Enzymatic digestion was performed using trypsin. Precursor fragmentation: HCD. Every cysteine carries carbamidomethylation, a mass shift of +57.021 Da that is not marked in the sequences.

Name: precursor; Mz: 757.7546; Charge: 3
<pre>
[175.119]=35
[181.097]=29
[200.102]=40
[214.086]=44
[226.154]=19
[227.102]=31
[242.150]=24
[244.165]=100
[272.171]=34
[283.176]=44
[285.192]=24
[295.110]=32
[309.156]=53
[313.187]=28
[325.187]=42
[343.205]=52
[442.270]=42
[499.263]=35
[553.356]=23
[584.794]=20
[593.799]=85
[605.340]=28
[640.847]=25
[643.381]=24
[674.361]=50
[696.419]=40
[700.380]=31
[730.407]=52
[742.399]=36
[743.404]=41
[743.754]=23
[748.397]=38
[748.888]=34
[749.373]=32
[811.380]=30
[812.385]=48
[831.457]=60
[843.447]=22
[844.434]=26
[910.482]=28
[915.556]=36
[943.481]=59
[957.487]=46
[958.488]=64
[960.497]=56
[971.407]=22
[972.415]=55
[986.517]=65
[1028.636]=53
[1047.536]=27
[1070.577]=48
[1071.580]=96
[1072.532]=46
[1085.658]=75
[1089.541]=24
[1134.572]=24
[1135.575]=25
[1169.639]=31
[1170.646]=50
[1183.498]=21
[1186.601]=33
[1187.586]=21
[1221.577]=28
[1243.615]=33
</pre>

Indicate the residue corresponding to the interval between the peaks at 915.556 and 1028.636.
Gap 113.080: leucine or isoleucine (L/I), residue mass 113.084.

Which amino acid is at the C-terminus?
Residue: lysine (K).

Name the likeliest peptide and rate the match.
[Carbamyl]-KKPRPPPALGPEETSASAGLPK, very high, 99%

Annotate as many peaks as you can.
226.154: y2-H2O+, 242.150: ALG internal, 244.165: y2+, 283.176: b2-NH3+, 313.187: y7-H2O++, 553.356: b4+, 584.794: y12-H2O++, 593.799: y12++, 643.381: y7+, 730.407: y8+, 831.457: y9+, 915.556: b8+, 943.481: y10-NH3+, 960.497: y10+, 1028.636: b9+, 1085.658: b10+, 1089.541: y11+, 1186.601: y12+, 1243.615: y13+
Probably mixed in: LTQVLNTHYVAPR (2+), giving 175.119: y1+, 272.171: y2+, 605.340: y5+, 742.399: y6+, 843.447: y7+, 957.487: y8+, 1070.577: y9+, 1169.639: y10+